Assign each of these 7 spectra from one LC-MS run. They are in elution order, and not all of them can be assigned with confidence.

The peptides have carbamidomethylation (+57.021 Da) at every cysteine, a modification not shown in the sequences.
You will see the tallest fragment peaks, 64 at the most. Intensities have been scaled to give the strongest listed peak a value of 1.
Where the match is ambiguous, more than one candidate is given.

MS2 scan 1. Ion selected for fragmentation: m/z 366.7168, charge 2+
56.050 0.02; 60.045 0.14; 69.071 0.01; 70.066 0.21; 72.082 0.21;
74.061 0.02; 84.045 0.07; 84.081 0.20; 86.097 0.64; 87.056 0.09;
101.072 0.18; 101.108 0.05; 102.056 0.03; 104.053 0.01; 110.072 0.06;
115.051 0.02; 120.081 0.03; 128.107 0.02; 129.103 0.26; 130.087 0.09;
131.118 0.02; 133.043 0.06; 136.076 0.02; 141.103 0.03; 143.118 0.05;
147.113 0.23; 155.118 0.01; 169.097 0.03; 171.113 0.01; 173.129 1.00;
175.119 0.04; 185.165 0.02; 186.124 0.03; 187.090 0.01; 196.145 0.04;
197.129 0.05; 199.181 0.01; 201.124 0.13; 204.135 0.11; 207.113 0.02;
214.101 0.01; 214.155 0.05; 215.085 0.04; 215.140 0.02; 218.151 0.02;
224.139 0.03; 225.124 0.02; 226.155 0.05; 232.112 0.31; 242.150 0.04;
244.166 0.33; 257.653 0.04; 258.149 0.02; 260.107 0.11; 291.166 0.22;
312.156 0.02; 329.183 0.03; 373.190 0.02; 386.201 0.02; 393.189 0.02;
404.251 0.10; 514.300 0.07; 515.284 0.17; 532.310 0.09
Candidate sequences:
#1 SLQLSGK: very high, 98%
Mods: none
Protein match: BOS complex subunit NOMO1 (Nomo1, Q6GQT9)
Protein positions: 525-531
Matched peaks:
56.050 0.02 ?; 60.045 0.14 a1; 69.071 0.01 ?; 70.066 0.21 ?; 72.082 0.21 ?;
74.061 0.02 ?; 84.045 0.07 immonium Q-NH3; 84.081 0.20 immonium K-NH3; 86.097 0.64 immonium L/I; 87.056 0.09 ?;
101.072 0.18 immonium Q; 101.108 0.05 immonium K; 102.056 0.03 ?; 104.053 0.01 ?; 110.072 0.06 ?;
115.051 0.02 ?; 120.081 0.03 ?; 128.107 0.02 ?; 129.103 0.26 y1-H2O; 130.087 0.09 y1-NH3;
131.118 0.02 ?; 133.043 0.06 ?; 136.076 0.02 ?; 141.103 0.03 ?; 143.118 0.05 ?;
147.113 0.23 y1; 155.118 0.01 ?; 169.097 0.03 ?; 171.113 0.01 ?; 173.129 1.00 a2;
175.119 0.04 ?; 185.165 0.02 ?; 186.124 0.03 y2-H2O; 187.090 0.01 ?; 196.145 0.04 ?;
197.129 0.05 ?; 199.181 0.01 ?; 201.124 0.13 b2; 204.135 0.11 y2; 207.113 0.02 ?;
214.101 0.01 ?; 214.155 0.05 internal LQ-CO; 215.085 0.04 ?; 215.140 0.02 ?; 218.151 0.02 ?;
224.139 0.03 ?; 225.124 0.02 ?; 226.155 0.05 ?; 232.112 0.31 ?; 242.150 0.04 internal LQ;
244.166 0.33 ?; 257.653 0.04 y5-H2O^2; 258.149 0.02 ?; 260.107 0.11 ?; 291.166 0.22 y3;
312.156 0.02 b3-NH3; 329.183 0.03 b3; 373.190 0.02 ?; 386.201 0.02 internal QLSG; 393.189 0.02 ?;
404.251 0.10 y4; 514.300 0.07 y5-H2O; 515.284 0.17 y5-NH3; 532.310 0.09 y5

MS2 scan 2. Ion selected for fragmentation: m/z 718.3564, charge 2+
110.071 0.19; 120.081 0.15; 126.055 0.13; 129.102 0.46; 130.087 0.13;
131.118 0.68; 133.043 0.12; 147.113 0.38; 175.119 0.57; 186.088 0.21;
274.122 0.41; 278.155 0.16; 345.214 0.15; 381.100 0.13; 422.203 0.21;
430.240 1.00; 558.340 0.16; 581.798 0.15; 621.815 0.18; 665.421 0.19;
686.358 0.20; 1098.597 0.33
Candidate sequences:
#1 LCTENLM[Oxidation]KPGTR: high, 90%
Mods: oxidation on M7
Protein match: Integrin beta-4 (Itgb4, A2A863)
Protein positions: 829-840
Matched peaks:
110.071 0.19 ?; 120.081 0.15 ?; 126.055 0.13 ?; 129.102 0.46 ?; 130.087 0.13 ?;
131.118 0.68 ?; 133.043 0.12 immonium C(cam); 147.113 0.38 ?; 175.119 0.57 y1; 186.088 0.21 ?;
274.122 0.41 b2; 278.155 0.16 ?; 345.214 0.15 ?; 381.100 0.13 ?; 422.203 0.21 ?;
430.240 1.00 y4; 558.340 0.16 y5; 581.798 0.15 y10^2; 621.815 0.18 ?; 665.421 0.19 ?;
686.358 0.20 precursor-CH4SO^2; 1098.597 0.33 y10-CH4SO

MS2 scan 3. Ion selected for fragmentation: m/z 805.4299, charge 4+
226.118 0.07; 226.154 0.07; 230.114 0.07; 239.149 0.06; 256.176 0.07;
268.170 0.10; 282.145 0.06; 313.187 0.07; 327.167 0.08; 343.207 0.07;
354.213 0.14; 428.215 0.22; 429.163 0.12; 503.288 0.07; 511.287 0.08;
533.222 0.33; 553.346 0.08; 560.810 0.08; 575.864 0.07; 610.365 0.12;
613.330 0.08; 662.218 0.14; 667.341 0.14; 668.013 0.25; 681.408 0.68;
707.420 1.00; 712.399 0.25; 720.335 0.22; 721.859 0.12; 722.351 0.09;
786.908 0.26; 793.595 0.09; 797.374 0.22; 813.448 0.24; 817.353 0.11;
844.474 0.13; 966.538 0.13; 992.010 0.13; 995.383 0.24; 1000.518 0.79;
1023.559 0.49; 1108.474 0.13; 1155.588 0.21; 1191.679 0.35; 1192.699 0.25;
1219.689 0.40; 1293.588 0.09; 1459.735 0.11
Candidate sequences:
#1 VRVPTQPTSGPVPTTQIQEASAEHPPAVAPR: high, 90%
Mods: none
Protein match: NADH dehydrogenase (Ubiquinone) flavoprotein 3 (Ndufv3, Q91WP8)
Protein positions: 296-326
Matched peaks:
226.118 0.07 internal QP; 226.154 0.07 ?; 230.114 0.07 internal TQ; 239.149 0.06 b2-NH3; 256.176 0.07 b2;
268.170 0.10 b5-H2O^2; 282.145 0.06 ?; 313.187 0.07 ?; 327.167 0.08 internal PTQ; 343.207 0.07 y3;
354.213 0.14 y7^2; 428.215 0.22 internal TQPT; 429.163 0.12 ?; 503.288 0.07 ?; 511.287 0.08 ?;
533.222 0.33 ?; 553.346 0.08 b5; 560.810 0.08 b11^2; 575.864 0.07 ?; 610.365 0.12 y6;
613.330 0.08 ?; 662.218 0.14 ?; 667.341 0.14 y19^3; 668.013 0.25 ?; 681.408 0.68 b6;
707.420 1.00 y7; 712.399 0.25 ?; 720.335 0.22 ?; 721.859 0.12 y14-NH3^2; 722.351 0.09 ?;
786.908 0.26 y15^2; 793.595 0.09 ?; 797.374 0.22 ?; 813.448 0.24 ?; 817.353 0.11 ?;
844.474 0.13 y8; 966.538 0.13 b9; 992.010 0.13 y19-NH3^2; 995.383 0.24 ?; 1000.518 0.79 y19^2;
1023.559 0.49 b10; 1108.474 0.13 ?; 1155.588 0.21 ?; 1191.679 0.35 a12; 1192.699 0.25 ?;
1219.689 0.40 b12; 1293.588 0.09 ?; 1459.735 0.11 y14

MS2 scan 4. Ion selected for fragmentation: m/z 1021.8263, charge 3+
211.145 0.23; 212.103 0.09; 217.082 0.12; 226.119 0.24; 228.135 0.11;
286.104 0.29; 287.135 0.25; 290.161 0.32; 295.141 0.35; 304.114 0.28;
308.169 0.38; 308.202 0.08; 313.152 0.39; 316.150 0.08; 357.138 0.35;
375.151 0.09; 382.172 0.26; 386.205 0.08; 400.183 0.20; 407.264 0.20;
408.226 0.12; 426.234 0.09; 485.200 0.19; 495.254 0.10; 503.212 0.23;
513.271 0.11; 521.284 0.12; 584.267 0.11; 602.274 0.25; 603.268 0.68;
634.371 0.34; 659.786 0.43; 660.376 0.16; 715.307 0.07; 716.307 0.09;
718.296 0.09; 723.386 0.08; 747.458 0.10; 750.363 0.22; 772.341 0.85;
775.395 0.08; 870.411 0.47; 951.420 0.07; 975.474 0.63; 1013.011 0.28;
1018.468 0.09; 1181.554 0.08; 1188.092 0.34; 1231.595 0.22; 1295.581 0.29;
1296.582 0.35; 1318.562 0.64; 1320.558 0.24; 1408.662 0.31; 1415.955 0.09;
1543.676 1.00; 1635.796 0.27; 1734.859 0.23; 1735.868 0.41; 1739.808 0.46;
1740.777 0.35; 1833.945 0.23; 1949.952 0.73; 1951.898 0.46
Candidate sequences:
#1 SESAQVSPNTIPLPVPQPNTCKDNGPCR: high, 90%
Mods: only the fixed ones
Protein match: Fibulin-2 (Fbln2, P37889)
Protein positions: 653-680
Matched peaks:
211.145 0.23 internal IP; 212.103 0.09 internal PN; 217.082 0.12 b2; 226.119 0.24 internal PQ; 228.135 0.11 internal QV;
286.104 0.29 b3-H2O; 287.135 0.25 internal SAQ; 290.161 0.32 ?; 295.141 0.35 internal PNT-H2O; 304.114 0.28 b3;
308.169 0.38 ?; 308.202 0.08 ?; 313.152 0.39 internal PNT; 316.150 0.08 ?; 357.138 0.35 b4-H2O;
375.151 0.09 b4; 382.172 0.26 ?; 386.205 0.08 internal SAQV; 400.183 0.20 internal SPNT; 407.264 0.20 internal PLPV;
408.226 0.12 ?; 426.234 0.09 internal PNTI; 485.200 0.19 b5-H2O; 495.254 0.10 ?; 503.212 0.23 b5;
513.271 0.11 ?; 521.284 0.12 ?; 584.267 0.11 b6-H2O; 602.274 0.25 b6; 603.268 0.68 y5;
634.371 0.34 ?; 659.786 0.43 y11^2; 660.376 0.16 ?; 715.307 0.07 y12-NH3^2; 716.307 0.09 internal PNTCKD;
718.296 0.09 y6; 723.386 0.08 ?; 747.458 0.10 ?; 750.363 0.22 ?; 772.341 0.85 y13^2;
775.395 0.08 ?; 870.411 0.47 y15^2; 951.420 0.07 ?; 975.474 0.63 y17^2; 1013.011 0.28 ?;
1018.468 0.09 ?; 1181.554 0.08 ?; 1188.092 0.34 y21^2; 1231.595 0.22 y22^2; 1295.581 0.29 ?;
1296.582 0.35 ?; 1318.562 0.64 y11; 1320.558 0.24 ?; 1408.662 0.31 ?; 1415.955 0.09 ?;
1543.676 1.00 y13; 1635.796 0.27 ?; 1734.859 0.23 ?; 1735.868 0.41 ?; 1739.808 0.46 y15;
1740.777 0.35 ?; 1833.945 0.23 ?; 1949.952 0.73 y17; 1951.898 0.46 ?

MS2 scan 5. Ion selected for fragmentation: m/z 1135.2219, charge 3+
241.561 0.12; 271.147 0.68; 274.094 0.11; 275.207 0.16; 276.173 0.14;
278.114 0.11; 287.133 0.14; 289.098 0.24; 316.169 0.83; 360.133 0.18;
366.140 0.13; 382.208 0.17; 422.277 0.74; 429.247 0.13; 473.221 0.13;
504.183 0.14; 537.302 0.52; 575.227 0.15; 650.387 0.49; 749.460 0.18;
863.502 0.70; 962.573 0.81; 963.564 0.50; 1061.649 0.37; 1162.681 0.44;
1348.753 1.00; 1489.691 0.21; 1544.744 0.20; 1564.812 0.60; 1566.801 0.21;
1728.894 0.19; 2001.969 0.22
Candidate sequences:
#1 LAMLSQCQALSQACNYSEGETVVNVLDFKK: high, 90%
Mods: only the fixed ones
Protein match: Disco-interacting protein 2 homolog B (Dip2b, Q3UH60)
Protein positions: 532-561
Matched peaks:
241.561 0.12 ?; 271.147 0.68 ?; 274.094 0.11 ?; 275.207 0.16 y2; 276.173 0.14 internal FK;
278.114 0.11 internal NY; 287.133 0.14 internal SQA; 289.098 0.24 internal QC; 316.169 0.83 b3; 360.133 0.18 internal CQA;
366.140 0.13 ?; 382.208 0.17 ?; 422.277 0.74 y3; 429.247 0.13 b4; 473.221 0.13 internal CQAL;
504.183 0.14 ?; 537.302 0.52 y4; 575.227 0.15 ?; 650.387 0.49 y5; 749.460 0.18 y6;
863.502 0.70 y7; 962.573 0.81 y8; 963.564 0.50 ?; 1061.649 0.37 y9; 1162.681 0.44 y10;
1348.753 1.00 y12; 1489.691 0.21 ?; 1544.744 0.20 y27^2; 1564.812 0.60 y14; 1566.801 0.21 ?;
1728.894 0.19 ?; 2001.969 0.22 y17

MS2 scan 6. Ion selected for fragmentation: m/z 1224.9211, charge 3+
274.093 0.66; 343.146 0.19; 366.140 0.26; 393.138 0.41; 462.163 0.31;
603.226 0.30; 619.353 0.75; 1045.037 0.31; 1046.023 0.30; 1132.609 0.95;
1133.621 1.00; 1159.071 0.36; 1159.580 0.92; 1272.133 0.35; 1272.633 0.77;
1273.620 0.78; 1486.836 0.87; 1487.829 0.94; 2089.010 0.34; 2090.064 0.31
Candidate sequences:
#1 NDYSYWLSTPEPMPMNM[Oxidation]EPLKGQSIQPFISR: very low, 30%
#2 NDYSYWLSTPEPMPM[Oxidation]NMEPLKGQSIQPFISR: very low, 25%
The doubt is over which residue is modified.
Matched peaks (best match):
274.093 0.66 ?; 343.146 0.19 ?; 366.140 0.26 ?; 393.138 0.41 b3; 462.163 0.31 b4-H2O;
603.226 0.30 ?; 619.353 0.75 y5; 1045.037 0.31 y18^2; 1046.023 0.30 ?; 1132.609 0.95 y10;
1133.621 1.00 y10 13C; 1159.071 0.36 y20^2; 1159.580 0.92 y20^2 13C; 1272.133 0.35 y22^2; 1272.633 0.77 y22^2 13C;
1273.620 0.78 ?; 1486.836 0.87 ?; 1487.829 0.94 ?; 2089.010 0.34 ?; 2090.064 0.31 ?

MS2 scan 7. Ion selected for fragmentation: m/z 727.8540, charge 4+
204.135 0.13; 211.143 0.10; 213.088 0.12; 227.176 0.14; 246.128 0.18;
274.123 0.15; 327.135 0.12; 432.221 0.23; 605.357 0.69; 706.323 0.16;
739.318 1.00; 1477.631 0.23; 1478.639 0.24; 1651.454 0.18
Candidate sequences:
#1 CLVGEFVSDVLLVPDNCQFFHQER: low, 60%
Matched peaks:
204.135 0.13 ?; 211.143 0.10 ?; 213.088 0.12 internal PD; 227.176 0.14 internal LL; 246.128 0.18 a2;
274.123 0.15 b2; 327.135 0.12 ?; 432.221 0.23 y3; 605.357 0.69 ?; 706.323 0.16 b6;
739.318 1.00 y11^2; 1477.631 0.23 y11; 1478.639 0.24 y11 13C; 1651.454 0.18 ?

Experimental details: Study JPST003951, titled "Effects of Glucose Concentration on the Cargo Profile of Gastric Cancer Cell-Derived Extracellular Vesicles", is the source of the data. Origin (species): Mus musculus. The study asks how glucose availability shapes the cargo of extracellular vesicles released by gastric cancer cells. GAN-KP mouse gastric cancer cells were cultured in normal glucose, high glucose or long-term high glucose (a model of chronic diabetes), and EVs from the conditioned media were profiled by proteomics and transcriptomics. EVs isolated from conditioned media of GAN-KP cells; proteins analysed by LC-MS/MS on a Q Exactive and searched against SwissProt Mus musculus. Experimental condition: strain: GAN-KP gastric cancer cells; material: extracellular vesicles from conditioned medium. For digestion, trypsin was used. Source instrument: Q Exactive.